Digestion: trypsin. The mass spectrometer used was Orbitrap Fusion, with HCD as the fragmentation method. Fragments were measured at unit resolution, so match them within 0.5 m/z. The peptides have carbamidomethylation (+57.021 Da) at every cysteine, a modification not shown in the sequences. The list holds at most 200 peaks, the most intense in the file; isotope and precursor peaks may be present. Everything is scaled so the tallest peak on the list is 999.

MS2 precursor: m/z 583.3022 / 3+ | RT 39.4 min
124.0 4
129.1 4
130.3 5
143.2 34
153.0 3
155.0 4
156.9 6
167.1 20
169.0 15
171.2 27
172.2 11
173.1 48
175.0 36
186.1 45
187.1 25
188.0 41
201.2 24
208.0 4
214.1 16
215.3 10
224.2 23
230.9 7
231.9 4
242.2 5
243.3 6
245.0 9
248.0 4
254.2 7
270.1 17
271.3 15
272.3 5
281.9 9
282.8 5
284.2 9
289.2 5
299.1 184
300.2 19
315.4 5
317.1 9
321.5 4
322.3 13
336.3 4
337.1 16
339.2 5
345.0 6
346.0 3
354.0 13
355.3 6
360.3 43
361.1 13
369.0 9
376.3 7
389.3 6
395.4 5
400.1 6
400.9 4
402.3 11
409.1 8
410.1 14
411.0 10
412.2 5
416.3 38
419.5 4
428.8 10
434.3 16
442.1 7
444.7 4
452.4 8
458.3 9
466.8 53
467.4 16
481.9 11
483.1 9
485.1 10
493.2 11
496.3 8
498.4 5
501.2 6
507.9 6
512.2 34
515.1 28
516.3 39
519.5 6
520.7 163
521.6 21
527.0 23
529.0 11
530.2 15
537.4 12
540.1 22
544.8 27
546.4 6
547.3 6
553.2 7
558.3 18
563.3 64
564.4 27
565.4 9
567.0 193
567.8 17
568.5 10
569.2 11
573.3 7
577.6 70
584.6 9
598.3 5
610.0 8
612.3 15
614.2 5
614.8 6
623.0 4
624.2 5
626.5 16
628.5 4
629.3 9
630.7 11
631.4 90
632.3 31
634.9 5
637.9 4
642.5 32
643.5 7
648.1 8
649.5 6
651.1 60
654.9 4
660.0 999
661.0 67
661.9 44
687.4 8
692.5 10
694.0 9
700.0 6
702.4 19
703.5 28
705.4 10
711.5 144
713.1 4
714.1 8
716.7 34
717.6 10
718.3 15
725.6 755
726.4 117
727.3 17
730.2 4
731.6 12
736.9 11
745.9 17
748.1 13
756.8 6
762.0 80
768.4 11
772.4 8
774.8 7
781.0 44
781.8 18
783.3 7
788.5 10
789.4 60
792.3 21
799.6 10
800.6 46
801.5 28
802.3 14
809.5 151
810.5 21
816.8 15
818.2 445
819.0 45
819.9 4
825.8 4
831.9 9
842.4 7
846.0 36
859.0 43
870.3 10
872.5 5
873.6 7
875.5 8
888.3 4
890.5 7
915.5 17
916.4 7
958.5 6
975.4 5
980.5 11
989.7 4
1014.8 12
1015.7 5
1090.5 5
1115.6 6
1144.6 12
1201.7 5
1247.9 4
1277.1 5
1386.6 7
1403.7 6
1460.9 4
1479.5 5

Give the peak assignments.
143.2 a2, 171.2 b2, 175.0 y1, 299.1 b3, 360.3 y6^2+, 466.8 y8^2+, 516.3 y9^2+, 520.7 y14-18^3+, 563.3 y5, 564.4 y5 isotope, 567.0 y10^2+, 631.4 y11^2+, 660.0 y12^2+, 725.6 y13^2+, 789.4 y14^2+, 818.2 y15^2+

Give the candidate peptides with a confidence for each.
1. LGQMGETVNVRPGYAR	confident, 99%

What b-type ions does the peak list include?
b2 and b3.

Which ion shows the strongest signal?
Assignment for m/z 660.0: y12^2+, i.e. the last 12 residues (GETVNVRPGYAR), charge 2+.

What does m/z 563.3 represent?
m/z 563.3: y5, the last 5 residues (PGYAR), charge 1+.

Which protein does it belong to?
Large ribosomal subunit protein bL9 (rplI, A9W8G1), residues 12 to 27.